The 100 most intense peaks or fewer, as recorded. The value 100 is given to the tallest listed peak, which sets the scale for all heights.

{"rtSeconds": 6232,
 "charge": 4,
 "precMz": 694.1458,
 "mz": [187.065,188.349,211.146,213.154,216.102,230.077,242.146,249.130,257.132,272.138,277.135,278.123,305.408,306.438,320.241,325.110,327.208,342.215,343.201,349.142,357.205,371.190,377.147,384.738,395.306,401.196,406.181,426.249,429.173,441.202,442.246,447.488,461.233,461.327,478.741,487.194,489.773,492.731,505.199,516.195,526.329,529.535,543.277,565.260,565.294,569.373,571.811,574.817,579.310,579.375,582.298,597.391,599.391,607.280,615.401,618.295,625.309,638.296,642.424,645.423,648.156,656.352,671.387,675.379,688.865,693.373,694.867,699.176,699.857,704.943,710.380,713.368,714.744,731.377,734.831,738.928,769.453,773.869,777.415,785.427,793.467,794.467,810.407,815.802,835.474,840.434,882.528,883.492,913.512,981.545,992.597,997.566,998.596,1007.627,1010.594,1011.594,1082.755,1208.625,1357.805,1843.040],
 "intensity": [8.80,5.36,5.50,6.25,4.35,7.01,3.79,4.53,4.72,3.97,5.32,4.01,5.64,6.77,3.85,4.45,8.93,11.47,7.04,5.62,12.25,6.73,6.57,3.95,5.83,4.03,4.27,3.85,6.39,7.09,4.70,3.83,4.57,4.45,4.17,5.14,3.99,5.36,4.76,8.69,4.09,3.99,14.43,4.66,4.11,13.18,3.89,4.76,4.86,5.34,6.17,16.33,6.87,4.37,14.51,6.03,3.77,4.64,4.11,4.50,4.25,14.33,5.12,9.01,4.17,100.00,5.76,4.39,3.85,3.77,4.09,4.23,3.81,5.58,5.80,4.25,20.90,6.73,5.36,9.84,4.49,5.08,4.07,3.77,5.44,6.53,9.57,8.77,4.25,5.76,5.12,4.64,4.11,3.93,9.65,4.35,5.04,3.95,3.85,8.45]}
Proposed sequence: IKDVIPQGAIDELTALVLVNTIYFK, probable, 90%
Elemental formula: C130H213N29O37
Mass error: -4.9 ppm
Precursor neutral mass: 2772.554 Da
Ion assignments:
- 671.387: y5
- 785.427: y6 +N
- 997.566: y8 +LV
- 569.373: b5
- 794.467: b7 +PQ
- 426.249: b8^2 +G
- 981.545: y18-H2O^2

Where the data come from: The origin of the sample is Rattus norvegicus. The study asks how donor age affects liver graft quality during normothermic ex vivo machine perfusion. Livers from 3- and 12-month-old rats were either perfused for 6 hours at 37 °C or kept in static cold storage as reference (6 per group). Liver tissue and bile after perfusion were analysed by label-free proteomics. Conditions of this sample: strain: Sprague-Dawley; material: liver tissue. The enzyme used for digestion was trypsin. Measured on impact II.